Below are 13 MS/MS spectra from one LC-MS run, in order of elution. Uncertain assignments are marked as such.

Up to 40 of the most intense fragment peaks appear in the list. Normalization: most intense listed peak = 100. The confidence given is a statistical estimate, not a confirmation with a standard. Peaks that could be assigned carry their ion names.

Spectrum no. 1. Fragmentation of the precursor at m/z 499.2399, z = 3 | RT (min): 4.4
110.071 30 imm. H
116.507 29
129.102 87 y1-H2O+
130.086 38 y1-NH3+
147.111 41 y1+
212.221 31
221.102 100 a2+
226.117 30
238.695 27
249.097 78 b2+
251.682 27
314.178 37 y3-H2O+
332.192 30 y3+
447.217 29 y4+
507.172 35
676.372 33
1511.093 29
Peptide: [Gln->pyro-Glu]-QHEEANKTKDQGK, fairly confident, 90%
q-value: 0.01 | Species: Homo sapiens | Precursor neutral mass: 1494.698 Da | Residues whose order the peaks leave open: Q1-H2, E3-K9, Q11-G12

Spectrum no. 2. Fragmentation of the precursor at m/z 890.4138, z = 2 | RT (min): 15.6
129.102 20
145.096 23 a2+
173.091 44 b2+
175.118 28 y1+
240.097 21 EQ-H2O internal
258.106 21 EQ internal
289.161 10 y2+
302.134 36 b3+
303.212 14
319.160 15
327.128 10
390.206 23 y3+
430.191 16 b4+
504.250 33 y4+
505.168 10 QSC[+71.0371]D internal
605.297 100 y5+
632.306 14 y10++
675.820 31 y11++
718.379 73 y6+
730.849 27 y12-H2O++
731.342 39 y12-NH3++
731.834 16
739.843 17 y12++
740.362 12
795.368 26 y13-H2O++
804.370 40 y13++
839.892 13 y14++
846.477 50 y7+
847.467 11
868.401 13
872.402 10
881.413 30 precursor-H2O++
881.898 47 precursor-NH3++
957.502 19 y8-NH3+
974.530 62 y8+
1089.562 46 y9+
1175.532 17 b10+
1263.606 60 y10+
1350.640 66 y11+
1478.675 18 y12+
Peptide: TAEQSC[+71.0371]DQKLTNTNR, fairly confident, 90%
Species: Homo sapiens | Precursor neutral mass: 1778.813 Da

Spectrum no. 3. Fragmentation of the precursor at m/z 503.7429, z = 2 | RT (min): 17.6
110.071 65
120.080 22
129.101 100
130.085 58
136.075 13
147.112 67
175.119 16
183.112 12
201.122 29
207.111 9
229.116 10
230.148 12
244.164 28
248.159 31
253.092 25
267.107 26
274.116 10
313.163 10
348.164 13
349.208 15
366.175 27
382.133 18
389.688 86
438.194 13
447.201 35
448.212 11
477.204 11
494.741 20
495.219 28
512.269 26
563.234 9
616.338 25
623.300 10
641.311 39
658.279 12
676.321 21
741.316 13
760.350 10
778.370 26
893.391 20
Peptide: not identified
Precursor neutral mass: 1005.471 Da

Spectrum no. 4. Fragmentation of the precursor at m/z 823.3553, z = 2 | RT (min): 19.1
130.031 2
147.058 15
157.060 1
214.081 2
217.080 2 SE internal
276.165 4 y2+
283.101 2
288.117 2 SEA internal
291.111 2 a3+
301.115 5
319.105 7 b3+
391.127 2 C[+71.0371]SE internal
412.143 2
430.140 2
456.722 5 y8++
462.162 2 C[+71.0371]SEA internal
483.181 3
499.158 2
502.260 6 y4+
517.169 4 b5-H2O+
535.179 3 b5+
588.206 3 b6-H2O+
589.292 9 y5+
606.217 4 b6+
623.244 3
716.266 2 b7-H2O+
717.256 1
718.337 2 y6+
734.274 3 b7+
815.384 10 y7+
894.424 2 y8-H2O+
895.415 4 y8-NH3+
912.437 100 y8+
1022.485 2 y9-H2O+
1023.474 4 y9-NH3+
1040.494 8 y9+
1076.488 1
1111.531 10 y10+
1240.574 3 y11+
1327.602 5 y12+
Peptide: SGC[+71.0371]SEAQPPESPETR, fairly confident, 90%
Species: Homo sapiens | Precursor neutral mass: 1644.696 Da

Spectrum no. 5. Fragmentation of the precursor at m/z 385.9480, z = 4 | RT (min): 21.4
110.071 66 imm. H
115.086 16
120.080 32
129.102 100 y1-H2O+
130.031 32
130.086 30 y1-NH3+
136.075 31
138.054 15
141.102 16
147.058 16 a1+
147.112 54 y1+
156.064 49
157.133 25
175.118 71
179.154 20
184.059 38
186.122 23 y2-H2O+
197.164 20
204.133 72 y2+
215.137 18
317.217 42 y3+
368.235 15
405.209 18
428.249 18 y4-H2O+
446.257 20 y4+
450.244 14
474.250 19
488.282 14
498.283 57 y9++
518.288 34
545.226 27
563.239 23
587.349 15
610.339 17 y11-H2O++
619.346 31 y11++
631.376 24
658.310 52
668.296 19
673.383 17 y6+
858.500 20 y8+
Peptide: C[+71.0371]EELHGKNLELGK, fairly confident, 90%
Species: Homo sapiens | Precursor neutral mass: 1539.763 Da

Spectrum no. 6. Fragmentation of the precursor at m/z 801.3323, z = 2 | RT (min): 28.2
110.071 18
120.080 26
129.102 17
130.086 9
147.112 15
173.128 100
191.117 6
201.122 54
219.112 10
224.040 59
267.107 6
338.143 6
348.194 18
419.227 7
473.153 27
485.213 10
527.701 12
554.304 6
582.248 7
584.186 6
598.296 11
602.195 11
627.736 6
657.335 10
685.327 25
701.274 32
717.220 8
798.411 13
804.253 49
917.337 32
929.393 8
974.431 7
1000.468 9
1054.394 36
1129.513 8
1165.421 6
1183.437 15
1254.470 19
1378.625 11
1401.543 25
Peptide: unidentified
Precursor neutral mass: 1600.650 Da

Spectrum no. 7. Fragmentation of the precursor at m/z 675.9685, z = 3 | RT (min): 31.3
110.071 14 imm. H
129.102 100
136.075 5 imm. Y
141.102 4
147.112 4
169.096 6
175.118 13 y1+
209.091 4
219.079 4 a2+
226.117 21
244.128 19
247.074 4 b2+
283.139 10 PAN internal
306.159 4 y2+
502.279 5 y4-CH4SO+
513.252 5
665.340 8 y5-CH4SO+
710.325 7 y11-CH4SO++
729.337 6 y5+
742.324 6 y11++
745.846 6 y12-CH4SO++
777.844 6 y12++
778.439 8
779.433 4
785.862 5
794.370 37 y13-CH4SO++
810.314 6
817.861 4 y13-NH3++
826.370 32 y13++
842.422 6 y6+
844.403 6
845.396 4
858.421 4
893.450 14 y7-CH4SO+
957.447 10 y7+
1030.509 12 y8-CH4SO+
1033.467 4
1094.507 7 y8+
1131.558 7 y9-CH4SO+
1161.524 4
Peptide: MDKPANC[+71.0371]THDLYM[+15.9949]IMR, fairly confident, 85%
Species: Homo sapiens | Precursor neutral mass: 2024.884 Da

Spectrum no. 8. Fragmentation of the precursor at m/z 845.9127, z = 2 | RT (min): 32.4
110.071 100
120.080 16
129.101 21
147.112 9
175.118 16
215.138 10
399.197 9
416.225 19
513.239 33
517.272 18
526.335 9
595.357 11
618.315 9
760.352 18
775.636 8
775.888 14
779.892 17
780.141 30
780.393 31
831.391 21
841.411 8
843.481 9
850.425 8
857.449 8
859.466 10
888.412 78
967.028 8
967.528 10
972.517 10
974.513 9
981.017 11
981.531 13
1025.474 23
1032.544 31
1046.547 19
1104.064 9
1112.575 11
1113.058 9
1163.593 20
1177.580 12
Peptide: unknown
Precursor neutral mass: 1689.811 Da

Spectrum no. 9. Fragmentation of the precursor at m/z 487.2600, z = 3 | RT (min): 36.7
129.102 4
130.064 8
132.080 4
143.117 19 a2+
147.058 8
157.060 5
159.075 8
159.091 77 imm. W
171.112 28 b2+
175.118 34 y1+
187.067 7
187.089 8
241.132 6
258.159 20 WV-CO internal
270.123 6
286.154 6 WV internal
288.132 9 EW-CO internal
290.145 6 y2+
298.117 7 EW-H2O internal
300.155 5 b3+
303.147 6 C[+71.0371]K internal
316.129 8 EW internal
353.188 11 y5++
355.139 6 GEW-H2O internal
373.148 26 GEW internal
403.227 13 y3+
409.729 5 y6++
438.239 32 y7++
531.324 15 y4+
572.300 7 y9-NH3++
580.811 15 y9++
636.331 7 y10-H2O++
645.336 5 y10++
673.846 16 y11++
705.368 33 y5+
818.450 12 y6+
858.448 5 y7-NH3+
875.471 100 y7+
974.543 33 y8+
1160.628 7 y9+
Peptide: LGEWVGLC[+71.0371]KIDR, fairly confident, 90%
Species: Homo sapiens | Precursor neutral mass: 1458.758 Da

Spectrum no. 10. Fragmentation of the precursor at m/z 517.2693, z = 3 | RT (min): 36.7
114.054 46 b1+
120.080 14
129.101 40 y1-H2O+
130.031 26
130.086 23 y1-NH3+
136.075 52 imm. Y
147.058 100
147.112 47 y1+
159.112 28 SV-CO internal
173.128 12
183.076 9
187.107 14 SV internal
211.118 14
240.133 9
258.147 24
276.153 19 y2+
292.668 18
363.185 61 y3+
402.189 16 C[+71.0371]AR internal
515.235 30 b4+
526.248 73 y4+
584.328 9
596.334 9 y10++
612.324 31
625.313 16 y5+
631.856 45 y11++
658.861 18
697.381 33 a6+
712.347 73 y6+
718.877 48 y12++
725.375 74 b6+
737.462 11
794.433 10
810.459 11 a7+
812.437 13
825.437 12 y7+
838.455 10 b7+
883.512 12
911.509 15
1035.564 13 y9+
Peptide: [+42.0106]-AC[+71.0371]ARPLISVYSEK, fairly confident, 90%
Species: Homo sapiens | Precursor neutral mass: 1548.786 Da

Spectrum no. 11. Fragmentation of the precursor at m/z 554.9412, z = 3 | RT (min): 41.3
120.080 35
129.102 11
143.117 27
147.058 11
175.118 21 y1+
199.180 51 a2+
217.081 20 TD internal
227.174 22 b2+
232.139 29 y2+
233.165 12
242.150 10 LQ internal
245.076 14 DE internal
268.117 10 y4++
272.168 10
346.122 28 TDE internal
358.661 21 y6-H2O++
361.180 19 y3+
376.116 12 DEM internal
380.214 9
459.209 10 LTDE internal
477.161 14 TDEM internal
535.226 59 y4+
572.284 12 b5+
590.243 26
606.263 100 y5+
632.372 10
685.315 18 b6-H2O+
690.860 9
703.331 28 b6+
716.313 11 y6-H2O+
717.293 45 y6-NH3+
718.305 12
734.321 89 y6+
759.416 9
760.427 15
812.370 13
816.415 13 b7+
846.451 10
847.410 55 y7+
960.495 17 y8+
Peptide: ILTDEMLLQAC[+71.0371]EGR, fairly confident, 90%
Species: Homo sapiens | Precursor neutral mass: 1661.802 Da

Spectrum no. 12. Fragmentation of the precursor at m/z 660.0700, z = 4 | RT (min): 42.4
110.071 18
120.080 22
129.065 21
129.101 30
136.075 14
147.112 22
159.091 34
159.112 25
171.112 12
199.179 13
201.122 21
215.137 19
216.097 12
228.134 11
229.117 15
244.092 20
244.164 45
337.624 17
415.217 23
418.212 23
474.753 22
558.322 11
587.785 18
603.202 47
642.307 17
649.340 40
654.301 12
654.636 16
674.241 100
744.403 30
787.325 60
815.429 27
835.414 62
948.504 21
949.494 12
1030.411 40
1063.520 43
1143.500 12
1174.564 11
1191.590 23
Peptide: unidentified
Precursor neutral mass: 2636.251 Da

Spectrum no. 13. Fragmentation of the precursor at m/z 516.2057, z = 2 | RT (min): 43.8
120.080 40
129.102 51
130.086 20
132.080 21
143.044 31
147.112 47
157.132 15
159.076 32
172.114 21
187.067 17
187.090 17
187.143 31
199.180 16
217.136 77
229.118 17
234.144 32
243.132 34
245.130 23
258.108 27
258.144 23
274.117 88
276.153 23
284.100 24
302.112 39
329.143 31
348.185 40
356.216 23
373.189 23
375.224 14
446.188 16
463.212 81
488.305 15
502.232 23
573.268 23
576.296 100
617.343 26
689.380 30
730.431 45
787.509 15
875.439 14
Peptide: not identified
Precursor neutral mass: 1030.397 Da
Seems to contain ions of: MIQEAVDALIDNSK (3+, m/z 516.26): y1+ 147.112, y2+ 234.144, b2+ 245.130, y3+ 348.185, b3+ 373.189, y4+ 463.212, b4+ 502.232, b5+ 573.268, y5+ 576.296, y6+ 689.380

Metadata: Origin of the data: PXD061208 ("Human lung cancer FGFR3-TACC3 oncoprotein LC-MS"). This one is from Homo sapiens. The study looks for interaction partners that may mediate oncogenesis driven by the FGFR3-TACC3 fusion in lung cancer. FLAG immunoprecipitates from A549 cells expressing FGFR3 or one of two FGFR3-TACC3 fusion variants (FTS, FTL) were analysed by label-free quantitative proteomics. Conditions of this sample: strain: A549; material: cell lysate immunoprecipitate; extract: anti-FLAG immunoprecipitation. Digestion protease: trypsin. Spectra from Orbitrap Exploris 480, fragmentation method HCD.